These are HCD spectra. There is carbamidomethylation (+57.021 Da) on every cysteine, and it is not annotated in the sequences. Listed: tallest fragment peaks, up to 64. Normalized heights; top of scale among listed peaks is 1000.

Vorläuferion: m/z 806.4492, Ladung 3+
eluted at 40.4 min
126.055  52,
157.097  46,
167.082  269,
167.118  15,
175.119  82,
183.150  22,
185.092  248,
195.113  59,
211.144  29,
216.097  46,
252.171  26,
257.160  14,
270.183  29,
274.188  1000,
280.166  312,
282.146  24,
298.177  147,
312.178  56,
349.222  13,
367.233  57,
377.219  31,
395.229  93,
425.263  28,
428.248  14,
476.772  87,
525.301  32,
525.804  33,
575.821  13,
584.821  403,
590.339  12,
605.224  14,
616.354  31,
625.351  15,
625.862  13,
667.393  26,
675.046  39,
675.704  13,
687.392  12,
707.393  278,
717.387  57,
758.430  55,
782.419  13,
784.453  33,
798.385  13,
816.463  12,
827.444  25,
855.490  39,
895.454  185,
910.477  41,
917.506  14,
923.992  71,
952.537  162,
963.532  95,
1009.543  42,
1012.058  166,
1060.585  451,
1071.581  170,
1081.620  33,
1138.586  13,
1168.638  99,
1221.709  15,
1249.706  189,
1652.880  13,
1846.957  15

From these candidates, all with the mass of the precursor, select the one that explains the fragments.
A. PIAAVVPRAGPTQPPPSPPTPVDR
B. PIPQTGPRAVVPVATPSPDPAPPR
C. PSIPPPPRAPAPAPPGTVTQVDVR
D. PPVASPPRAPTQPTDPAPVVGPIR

The answer is C. How many b and y ions does each candidate match? 3 for A, 2 for B, 18 for C and 3 for D.

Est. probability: 0.99
Fragment ions: {"a2": 157.10, "b2-H2O": 167.08, "y1": 175.12, "int IP-CO": 183.15, "b2": 185.09, "y3^2+": 195.11, "int IP": 211.14, "y2-NH3": 257.16, "a3": 270.18, "y2": 274.19, "b3-H2O": 280.17, "b3": 298.18, "a4": 367.23, "b4-H2O": 377.22, "b4": 395.23, "int VTQV": 428.25, "y11-H2O^2+": 575.82, "y11^2+": 584.82, "int PPRAPA": 590.34, "b13-H2O^2+": 616.35, "b13^2+": 625.35, "y21^3+": 707.39, "y6": 717.39, "y7": 816.46, "y8": 917.51, "y19^2+": 963.53, "y20^2+": 1012.06, "y21^2+": 1060.59, "y10": 1071.58, "b11": 1081.62, "y11": 1168.64, "a13": 1221.71, "b13": 1249.71}